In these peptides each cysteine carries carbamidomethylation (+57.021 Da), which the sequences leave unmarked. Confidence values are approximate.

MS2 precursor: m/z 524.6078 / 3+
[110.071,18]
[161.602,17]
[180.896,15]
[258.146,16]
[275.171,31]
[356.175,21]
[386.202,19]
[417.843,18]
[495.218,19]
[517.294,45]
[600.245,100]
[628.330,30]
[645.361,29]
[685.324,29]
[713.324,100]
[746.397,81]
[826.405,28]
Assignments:
275.171	y(2)
517.294	y(4)
645.361	y(5)
746.397	y(6)
356.175	b(3)
600.245	b(5)
713.324	b(6)
826.405	b(7)
258.146	y(2)-NH3
386.202	y(3)-H2O
628.330	y(5)-NH3
495.218	int. HN[+0.9840]EL
110.071	imm(H)
Candidates:
1) AFHN[+0.9840]ELLTQLEQK (confidence 90%)
Mods: deamidation on N4
Calculated mass: 1570.7991 Da
Matched intensity: 87%
Backbone bonds with an ion: 7 of 12
Protein: BAR/IMD domain-containing adapter protein 2 (Baiap2, Q6GMN2)
Residues: 96-108
Measured neutral mass: 1570.802 Da

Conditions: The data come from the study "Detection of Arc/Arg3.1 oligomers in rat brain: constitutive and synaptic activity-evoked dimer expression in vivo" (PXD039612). The sample derives from Rattus norvegicus. DSG-crosslinked tissue lysates immunoprecipitated (anti-Arc antibody or nanobody), SDS-PAGE, Coomassie-stained bands excised, in-gel trypsin digest; nanoLC C18 with Exploris 480, FAIMS (CV -45/-65 V), DDA. The proteins were cleaved with trypsin. Data were collected with HCD fragmentation on Orbitrap Exploris 480.